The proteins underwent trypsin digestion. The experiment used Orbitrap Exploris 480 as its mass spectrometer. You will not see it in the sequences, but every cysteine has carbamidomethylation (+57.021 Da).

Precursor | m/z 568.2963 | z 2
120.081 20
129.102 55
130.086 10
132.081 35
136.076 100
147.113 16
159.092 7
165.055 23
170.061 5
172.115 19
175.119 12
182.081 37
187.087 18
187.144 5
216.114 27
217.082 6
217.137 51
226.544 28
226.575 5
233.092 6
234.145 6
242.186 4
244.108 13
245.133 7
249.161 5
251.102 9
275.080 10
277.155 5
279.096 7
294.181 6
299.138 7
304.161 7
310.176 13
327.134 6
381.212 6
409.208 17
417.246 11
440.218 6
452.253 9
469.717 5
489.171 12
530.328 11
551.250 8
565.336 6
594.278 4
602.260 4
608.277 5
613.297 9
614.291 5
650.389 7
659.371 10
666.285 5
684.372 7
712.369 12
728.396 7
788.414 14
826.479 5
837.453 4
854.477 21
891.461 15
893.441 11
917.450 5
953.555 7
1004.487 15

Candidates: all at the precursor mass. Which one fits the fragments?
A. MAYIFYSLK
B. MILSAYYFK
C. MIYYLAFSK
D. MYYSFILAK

C
Matches (b and y ions) = 1 for A, 4 for B, 8 for C and 1 for D.

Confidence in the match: 0.99
What each peak is: 147.113: y1, 234.145: y2, 381.212: y3, 452.253: y4, 565.336: y5, 728.396: y6, 891.461: y7, 245.133: b2, 129.102: y1-18, 130.086: y1-17, 217.137: a2, 440.218: int(IYY), 120.081: imm. F, 136.076: imm. Y